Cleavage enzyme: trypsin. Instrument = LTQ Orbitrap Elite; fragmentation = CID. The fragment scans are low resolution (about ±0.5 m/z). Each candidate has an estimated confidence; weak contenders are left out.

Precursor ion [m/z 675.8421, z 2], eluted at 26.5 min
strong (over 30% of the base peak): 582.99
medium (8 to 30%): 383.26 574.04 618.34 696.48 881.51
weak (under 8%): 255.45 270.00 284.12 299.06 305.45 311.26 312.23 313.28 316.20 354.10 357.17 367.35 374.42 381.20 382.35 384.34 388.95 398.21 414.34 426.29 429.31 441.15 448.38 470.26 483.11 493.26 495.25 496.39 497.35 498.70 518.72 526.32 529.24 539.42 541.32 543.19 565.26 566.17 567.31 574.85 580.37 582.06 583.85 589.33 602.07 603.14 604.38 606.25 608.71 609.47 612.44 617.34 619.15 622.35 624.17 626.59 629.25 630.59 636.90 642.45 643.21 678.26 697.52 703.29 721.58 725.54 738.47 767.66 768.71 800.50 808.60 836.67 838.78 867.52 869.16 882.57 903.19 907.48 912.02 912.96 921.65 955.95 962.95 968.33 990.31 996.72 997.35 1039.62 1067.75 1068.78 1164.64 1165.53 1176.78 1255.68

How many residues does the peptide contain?
The peptide is 13 residues long.

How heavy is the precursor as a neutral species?
Mass (neutral) 1349.670 Da, computed as (m/z − 1.00728) × 2.

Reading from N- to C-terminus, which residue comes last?
Arginine, R.

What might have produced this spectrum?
{"DAPADNASLLAHR": 0.99}

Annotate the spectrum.
ion	m/z
b3	284.12
y2	312.23
y3	383.26
y3 isotope	384.34
y4	496.39
y4 isotope	497.35
y11-H2O^2+	574.04
y11^2+	582.99
y12^2+	618.34
y6	696.48
y6 isotope	697.52
y8	881.51
y8 isotope	882.57
b11	1039.62
y11	1164.64
y11 isotope	1165.53

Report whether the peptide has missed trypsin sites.
No site was missed.

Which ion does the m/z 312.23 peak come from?
m/z 312.23 represents y2, namely the last 2 residues (HR), charge 1+.